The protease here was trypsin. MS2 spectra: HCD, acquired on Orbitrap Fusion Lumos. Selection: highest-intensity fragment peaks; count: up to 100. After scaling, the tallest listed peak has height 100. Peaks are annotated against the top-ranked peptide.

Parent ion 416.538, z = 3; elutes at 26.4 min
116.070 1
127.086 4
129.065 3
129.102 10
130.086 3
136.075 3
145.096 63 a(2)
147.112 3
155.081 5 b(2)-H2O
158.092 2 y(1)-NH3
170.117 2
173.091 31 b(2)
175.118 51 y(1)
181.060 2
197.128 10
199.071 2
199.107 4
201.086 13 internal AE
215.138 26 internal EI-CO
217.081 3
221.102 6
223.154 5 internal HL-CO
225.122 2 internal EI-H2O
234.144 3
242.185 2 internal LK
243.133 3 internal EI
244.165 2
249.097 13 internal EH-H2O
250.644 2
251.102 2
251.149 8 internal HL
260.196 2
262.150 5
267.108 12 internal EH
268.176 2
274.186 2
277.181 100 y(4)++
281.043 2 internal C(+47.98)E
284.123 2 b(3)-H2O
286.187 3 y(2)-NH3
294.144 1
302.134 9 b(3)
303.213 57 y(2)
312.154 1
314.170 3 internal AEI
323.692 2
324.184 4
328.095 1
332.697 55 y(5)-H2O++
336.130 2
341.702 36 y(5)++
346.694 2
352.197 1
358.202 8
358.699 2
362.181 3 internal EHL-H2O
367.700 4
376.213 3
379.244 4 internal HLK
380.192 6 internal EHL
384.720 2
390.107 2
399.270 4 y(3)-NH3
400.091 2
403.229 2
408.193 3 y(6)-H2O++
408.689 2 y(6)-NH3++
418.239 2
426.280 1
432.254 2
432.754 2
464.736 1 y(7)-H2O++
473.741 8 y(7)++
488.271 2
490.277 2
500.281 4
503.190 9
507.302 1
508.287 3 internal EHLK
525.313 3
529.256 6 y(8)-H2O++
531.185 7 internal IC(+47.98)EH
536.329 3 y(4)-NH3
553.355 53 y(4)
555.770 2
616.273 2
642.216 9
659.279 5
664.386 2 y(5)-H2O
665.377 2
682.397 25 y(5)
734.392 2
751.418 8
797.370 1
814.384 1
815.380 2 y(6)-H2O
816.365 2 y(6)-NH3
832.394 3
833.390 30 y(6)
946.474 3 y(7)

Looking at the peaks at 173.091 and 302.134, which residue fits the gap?
The gap amounts to 129.043; the matching residue is glutamate (E) at residue mass 129.043.

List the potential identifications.
  TAEIC(+47.98)EHLKR | probable, 90%

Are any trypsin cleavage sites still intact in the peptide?
Cleavage was missed after K9, for a total of 1.